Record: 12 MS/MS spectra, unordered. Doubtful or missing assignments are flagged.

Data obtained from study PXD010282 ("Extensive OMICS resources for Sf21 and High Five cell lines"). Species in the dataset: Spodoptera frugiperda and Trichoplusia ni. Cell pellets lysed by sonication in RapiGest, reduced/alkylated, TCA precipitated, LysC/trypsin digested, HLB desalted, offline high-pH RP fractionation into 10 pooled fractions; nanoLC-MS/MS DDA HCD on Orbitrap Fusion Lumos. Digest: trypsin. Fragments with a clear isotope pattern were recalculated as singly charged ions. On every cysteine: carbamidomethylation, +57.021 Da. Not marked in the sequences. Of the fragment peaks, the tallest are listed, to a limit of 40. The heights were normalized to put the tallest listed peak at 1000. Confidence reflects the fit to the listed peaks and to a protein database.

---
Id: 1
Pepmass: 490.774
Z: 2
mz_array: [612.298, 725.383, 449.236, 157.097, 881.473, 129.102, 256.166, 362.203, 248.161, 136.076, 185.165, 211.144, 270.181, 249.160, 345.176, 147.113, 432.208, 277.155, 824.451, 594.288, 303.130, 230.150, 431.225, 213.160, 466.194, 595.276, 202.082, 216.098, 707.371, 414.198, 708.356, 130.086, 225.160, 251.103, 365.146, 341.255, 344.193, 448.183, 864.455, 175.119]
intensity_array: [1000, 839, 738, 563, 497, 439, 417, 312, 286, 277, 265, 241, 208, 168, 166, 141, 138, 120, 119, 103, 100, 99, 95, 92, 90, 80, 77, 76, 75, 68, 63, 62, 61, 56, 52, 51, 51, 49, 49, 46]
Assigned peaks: 129.102 = a2; 130.086 = y1-NH3; 136.076 = Y immonium; 147.113 = y1; 157.097 = b2; 185.165 = internal VL-CO; 202.082 = internal SN; 213.160 = internal VL; 216.098 = internal NT; 230.150 = y2-H2O; 248.161 = y2; 249.160 = internal LY-CO; 251.103 = internal YS; 256.166 = b3; 270.181 = internal GVL; 277.155 = internal LY; 303.130 = internal SNT; 344.193 = y3-H2O; 345.176 = y3-NH3; 362.203 = y3; 365.146 = internal YSN; 431.225 = y4-H2O; 432.208 = y4-NH3; 449.236 = y4; 466.194 = internal YSNT; 594.288 = y5-H2O; 595.276 = y5-NH3; 612.298 = y5; 707.371 = y6-H2O; 708.356 = y6-NH3; 725.383 = y6; 824.451 = y7; 881.473 = y8
Top candidate: VGVLYSNTK
Certainty: confident
Alternative assignments: -

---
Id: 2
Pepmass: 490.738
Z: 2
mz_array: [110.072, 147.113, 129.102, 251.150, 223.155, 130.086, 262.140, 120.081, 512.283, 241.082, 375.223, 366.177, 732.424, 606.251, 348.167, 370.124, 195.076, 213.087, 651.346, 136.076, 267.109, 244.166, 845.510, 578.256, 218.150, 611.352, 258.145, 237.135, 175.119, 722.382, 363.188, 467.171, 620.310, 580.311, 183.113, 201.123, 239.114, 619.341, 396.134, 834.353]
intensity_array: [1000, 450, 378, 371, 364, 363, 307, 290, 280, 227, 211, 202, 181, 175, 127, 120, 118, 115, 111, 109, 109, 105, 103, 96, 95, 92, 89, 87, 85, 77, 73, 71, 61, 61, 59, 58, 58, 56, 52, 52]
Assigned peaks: 110.072 = H immonium; 129.102 = y1-H2O; 130.086 = y1-NH3; 147.113 = y1; 213.087 = a2; 223.155 = internal HI-CO; 237.135 = internal VH; 241.082 = b2; 251.150 = internal HI; 262.140 = y2; 348.167 = internal EVH-H2O; 366.177 = internal EVH; 370.124 = b3; 375.223 = y3; 512.283 = y4; 578.256 = a5; 606.251 = b5; 611.352 = y5; 722.382 = y6-H2O
Top candidate: (-17.03)-QEEVHIDK
Certainty: confident
Alternative assignments: -

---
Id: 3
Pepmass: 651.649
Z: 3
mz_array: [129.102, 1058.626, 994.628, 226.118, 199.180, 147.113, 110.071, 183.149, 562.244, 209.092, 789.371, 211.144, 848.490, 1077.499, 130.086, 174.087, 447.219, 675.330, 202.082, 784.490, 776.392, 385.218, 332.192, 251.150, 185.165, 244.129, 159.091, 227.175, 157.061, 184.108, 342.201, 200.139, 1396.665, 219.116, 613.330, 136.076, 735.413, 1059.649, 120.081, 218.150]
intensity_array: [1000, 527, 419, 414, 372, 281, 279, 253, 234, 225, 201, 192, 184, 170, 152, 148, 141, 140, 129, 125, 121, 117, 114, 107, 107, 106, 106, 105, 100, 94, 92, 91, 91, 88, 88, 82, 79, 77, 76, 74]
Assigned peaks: 110.071 = H immonium; 129.102 = y1-H2O; 130.086 = y1-NH3; 147.113 = y1; 174.087 = a2; 200.139 = y2-H2O; 202.082 = b2; 218.150 = y2; 332.192 = y3; 447.219 = y4; 562.244 = y5; 675.330 = y6; 789.371 = y7; 1396.665 = y12
Top candidate: NSNQIHLDEINIDDNAK
Certainty: confident
Alternative assignments: -

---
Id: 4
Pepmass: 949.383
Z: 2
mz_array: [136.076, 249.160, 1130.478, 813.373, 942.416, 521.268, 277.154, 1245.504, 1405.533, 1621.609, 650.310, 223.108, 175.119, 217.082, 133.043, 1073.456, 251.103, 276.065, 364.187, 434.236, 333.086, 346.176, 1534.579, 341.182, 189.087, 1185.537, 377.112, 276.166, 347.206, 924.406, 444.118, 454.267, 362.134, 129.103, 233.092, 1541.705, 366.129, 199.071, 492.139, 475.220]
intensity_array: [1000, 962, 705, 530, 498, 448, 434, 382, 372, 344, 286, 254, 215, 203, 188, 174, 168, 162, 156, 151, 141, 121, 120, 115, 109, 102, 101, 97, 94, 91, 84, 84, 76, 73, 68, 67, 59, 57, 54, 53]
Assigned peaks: 133.043 = C(cam) immonium; 136.076 = Y immonium; 175.119 = y1; 189.087 = internal SE-CO; 199.071 = internal SE-H2O; 217.082 = internal SE; 223.108 = internal YS-CO; 233.092 = internal YS-H2O; 249.160 = a2; 251.103 = internal YS; 276.065 = internal CD; 276.166 = y2; 277.154 = b2; 333.086 = internal CDG; 346.176 = b3-H2O; 347.206 = y3; 364.187 = b3; 377.112 = internal SEC; 434.236 = y4; 475.220 = b4-H2O; 492.139 = internal SECD; 521.268 = y5; 650.310 = y6; 813.373 = y7; 924.406 = y8-H2O; 942.416 = y8; 1073.456 = y9; 1130.478 = y10; 1245.504 = y11; 1405.533 = y12; 1534.579 = y13; 1621.609 = y14
Top candidate: LYSECDGMEYESSATR
Certainty: confident
Alternative assignments: -

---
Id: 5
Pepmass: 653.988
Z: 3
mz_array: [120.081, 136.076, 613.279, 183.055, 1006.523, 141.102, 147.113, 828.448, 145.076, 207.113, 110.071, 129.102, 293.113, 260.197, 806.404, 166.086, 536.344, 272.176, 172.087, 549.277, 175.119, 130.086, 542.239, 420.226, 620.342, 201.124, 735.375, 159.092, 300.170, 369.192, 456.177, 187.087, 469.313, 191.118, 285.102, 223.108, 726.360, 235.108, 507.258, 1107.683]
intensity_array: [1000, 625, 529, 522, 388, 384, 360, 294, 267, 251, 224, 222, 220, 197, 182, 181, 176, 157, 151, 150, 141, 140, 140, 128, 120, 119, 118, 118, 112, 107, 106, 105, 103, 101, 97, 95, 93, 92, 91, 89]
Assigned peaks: 110.071 = H immonium; 120.081 = F immonium; 129.102 = y1-H2O; 130.086 = y1-NH3; 136.076 = Y immonium; 147.113 = y1; 201.124 = internal SL; 207.113 = internal SF-CO; 235.108 = internal SF; 260.197 = y2; 285.102 = b2; 293.113 = internal YE; 456.177 = internal YEY; 536.344 = y4; 542.239 = b5; 549.277 = b6-CH4SO; 613.279 = b6; 726.360 = b7; 828.448 = y6
Top candidate: HM(+15.99)SLGALGDSFYEYLLK
Certainty: confident
Alternative assignments: -

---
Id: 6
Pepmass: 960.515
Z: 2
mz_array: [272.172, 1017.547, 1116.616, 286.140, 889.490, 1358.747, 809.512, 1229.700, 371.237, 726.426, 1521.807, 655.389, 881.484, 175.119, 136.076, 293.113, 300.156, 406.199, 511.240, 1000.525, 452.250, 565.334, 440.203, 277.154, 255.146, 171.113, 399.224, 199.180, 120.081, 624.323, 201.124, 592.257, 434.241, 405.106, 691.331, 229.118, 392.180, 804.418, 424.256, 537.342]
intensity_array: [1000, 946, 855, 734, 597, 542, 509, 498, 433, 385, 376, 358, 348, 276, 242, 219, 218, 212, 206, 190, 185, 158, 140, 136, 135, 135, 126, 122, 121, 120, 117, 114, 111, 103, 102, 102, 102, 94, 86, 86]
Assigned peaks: 136.076 = Y immonium; 171.113 = b2; 175.119 = y1; 201.124 = internal DL-CO; 229.118 = internal DL; 255.146 = y2-NH3; 272.172 = y2; 277.154 = internal LY; 286.140 = b3; 293.113 = internal YE; 300.156 = internal ADL; 371.237 = y3; 392.180 = internal DLY; 399.224 = b4; 406.199 = internal LYE; 424.256 = internal NIVP; 655.389 = y6; 691.331 = b6; 726.426 = y7; 804.418 = b7; 889.490 = y8; 1000.525 = y9-NH3; 1017.547 = y9; 1116.616 = y10; 1229.700 = y11; 1358.747 = y12; 1521.807 = y13
Top candidate: VADLYELVQYAGNIVPR
Certainty: confident
Alternative assignments: -

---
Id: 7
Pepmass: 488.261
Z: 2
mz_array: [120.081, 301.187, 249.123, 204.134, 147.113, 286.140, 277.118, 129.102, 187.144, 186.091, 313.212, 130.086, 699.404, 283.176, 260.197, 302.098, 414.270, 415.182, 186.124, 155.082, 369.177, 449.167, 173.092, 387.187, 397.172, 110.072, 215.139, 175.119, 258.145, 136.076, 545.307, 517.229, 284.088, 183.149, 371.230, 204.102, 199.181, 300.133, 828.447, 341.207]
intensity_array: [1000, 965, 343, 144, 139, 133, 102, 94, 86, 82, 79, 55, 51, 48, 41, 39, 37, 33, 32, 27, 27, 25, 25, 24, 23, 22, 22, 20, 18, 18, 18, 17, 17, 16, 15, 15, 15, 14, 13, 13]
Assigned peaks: 120.081 = F immonium; 129.102 = y1-H2O; 130.086 = y1-NH3; 147.113 = y1; 155.082 = internal PG; 186.124 = y2-H2O; 204.134 = y2; 249.123 = a2; 277.118 = b2; 283.176 = y3-H2O; 284.088 = internal EGD-H2O; 286.140 = internal GDL; 301.187 = y3; 302.098 = internal EGD; 414.270 = y4; 415.182 = internal EGDL; 449.167 = b4; 699.404 = y7; 828.447 = y8
Top candidate: FEGDLIPGK
Certainty: confident
Alternative assignments: -

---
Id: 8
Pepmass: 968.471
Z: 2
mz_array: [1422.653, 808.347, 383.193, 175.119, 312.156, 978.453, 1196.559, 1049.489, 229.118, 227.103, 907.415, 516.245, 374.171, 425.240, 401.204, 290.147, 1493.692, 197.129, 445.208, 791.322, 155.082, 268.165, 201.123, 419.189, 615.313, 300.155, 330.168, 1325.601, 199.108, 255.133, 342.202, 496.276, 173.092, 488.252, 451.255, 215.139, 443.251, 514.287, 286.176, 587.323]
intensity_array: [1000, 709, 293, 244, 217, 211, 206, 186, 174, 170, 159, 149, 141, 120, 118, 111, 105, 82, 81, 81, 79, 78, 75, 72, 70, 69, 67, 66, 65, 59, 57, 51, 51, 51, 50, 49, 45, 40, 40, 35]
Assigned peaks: 155.082 = internal TA-H2O; 173.092 = internal TA; 175.119 = y1; 197.129 = internal VP; 199.108 = internal PE-CO; 201.123 = a2; 215.139 = internal LT; 227.103 = internal PE; 229.118 = b2; 268.165 = internal AVP; 286.176 = internal LTA; 290.147 = y2; 312.156 = internal DLT-H2O; 330.168 = internal DLT; 342.202 = b3; 374.171 = internal PEF; 401.204 = internal DLTA; 419.189 = y3; 425.240 = b4-H2O; 443.251 = b4; 445.208 = internal APEF; 496.276 = b5-H2O; 514.287 = b5; 516.245 = y9-H2O^2; 615.313 = internal PEFAAV; 791.322 = y6-NH3; 808.347 = y6; 907.415 = y7; 978.453 = y8; 1049.489 = y9; 1196.559 = y10; 1325.601 = y11; 1422.653 = y12; 1493.692 = y13
Top candidate: LDLTAPEFAAVPYEEDR
Certainty: confident
Alternative assignments: -

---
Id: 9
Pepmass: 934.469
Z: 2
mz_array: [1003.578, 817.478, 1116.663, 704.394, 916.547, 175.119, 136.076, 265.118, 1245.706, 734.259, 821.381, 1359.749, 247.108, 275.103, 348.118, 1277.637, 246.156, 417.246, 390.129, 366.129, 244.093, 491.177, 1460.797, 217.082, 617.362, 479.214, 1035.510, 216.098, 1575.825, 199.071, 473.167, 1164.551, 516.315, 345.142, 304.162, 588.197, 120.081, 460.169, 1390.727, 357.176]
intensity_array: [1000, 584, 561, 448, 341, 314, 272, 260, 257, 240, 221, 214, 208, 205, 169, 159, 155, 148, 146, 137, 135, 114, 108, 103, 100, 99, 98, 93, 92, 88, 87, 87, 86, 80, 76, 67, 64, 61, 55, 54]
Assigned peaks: 136.076 = Y immonium; 175.119 = y1; 199.071 = internal DT-H2O; 216.098 = internal TN; 217.082 = internal DT; 244.093 = internal NE; 265.118 = a2; 275.103 = b2-H2O; 304.162 = y2; 345.142 = internal TNE; 357.176 = internal NEL; 390.129 = b3-H2O; 417.246 = y3; 460.169 = internal DTNE; 491.177 = b4-H2O; 516.315 = y4; 617.362 = y5; 704.394 = y6; 734.259 = b6-H2O; 817.478 = y7; 916.547 = y8; 1003.578 = y9; 1116.663 = y10; 1164.551 = b10; 1245.706 = y11; 1359.749 = y12; 1460.797 = y13; 1575.825 = y14
Top candidate: EYDTNELSVISTVLER
Certainty: confident
Alternative assignments: -

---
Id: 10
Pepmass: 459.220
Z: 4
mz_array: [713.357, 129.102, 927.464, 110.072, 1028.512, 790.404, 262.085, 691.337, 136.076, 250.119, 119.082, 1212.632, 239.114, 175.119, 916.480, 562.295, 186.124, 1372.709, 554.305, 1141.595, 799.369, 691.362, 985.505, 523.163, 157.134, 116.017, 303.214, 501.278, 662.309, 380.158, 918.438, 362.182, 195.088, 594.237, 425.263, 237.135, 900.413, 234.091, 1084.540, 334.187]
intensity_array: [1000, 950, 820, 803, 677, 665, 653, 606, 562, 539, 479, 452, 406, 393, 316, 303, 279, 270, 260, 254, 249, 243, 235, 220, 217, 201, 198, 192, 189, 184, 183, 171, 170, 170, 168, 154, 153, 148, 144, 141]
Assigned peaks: none made
Top candidate: no reliable match

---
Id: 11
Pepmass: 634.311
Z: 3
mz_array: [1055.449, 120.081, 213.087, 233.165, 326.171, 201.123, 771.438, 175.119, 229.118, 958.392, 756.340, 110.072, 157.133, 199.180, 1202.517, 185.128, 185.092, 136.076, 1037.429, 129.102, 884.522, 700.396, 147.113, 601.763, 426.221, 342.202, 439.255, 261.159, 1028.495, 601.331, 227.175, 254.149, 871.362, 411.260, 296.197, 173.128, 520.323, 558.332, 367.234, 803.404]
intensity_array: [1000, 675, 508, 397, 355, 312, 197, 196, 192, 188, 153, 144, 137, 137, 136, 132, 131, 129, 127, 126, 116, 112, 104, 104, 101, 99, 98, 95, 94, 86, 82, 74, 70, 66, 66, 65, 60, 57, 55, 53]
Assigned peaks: 110.072 = H immonium; 120.081 = F immonium; 175.119 = y1; 185.092 = internal PS; 199.180 = internal IL-CO; 201.123 = internal DI-CO; 213.087 = internal PD; 227.175 = internal IL; 229.118 = internal DI; 233.165 = a2; 261.159 = b2; 326.171 = internal PDI; 342.202 = internal DIL; 426.221 = y3; 439.255 = internal PDIL; 601.763 = y10^2; 756.340 = y6; 871.362 = y7; 958.392 = y8; 1037.429 = y9-H2O; 1055.449 = y9; 1202.517 = y10
Top candidate: LFPDILFPSDSNEHNR
Certainty: confident
Alternative assignments: -

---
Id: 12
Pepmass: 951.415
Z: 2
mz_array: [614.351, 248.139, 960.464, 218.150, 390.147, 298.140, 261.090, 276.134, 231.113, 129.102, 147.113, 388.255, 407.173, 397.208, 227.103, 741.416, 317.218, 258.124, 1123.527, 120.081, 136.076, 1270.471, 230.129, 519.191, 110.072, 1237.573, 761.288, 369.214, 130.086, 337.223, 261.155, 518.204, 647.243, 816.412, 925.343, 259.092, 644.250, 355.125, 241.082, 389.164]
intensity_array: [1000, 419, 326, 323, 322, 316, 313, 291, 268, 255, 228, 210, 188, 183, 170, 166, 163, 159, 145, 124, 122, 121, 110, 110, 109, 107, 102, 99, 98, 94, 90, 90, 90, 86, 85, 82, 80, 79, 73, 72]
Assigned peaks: 120.081 = F immonium; 129.102 = y1-H2O; 130.086 = y1-NH3; 136.076 = Y immonium; 147.113 = y1; 218.150 = y2; 227.103 = internal PE; 241.082 = internal EE-H2O; 248.139 = a2; 258.124 = b2-H2O; 259.092 = internal EE; 261.090 = internal ME; 276.134 = b2; 298.140 = internal PEA; 317.218 = y3; 388.255 = y4; 389.164 = b3-H2O; 390.147 = b3-NH3; 397.208 = internal PEAV; 407.173 = b3; 518.204 = b4-H2O; 519.191 = b4-NH3; 614.351 = y6; 647.243 = b5-H2O; 761.288 = b6-H2O; 816.412 = y8; 925.343 = b7-NH3; 960.464 = y10; 1123.527 = y11; 1237.573 = y12; 1270.471 = b11-H2O
Top candidate: QFMEENYGSSDPEAVAK
Certainty: confident
Alternative assignments: -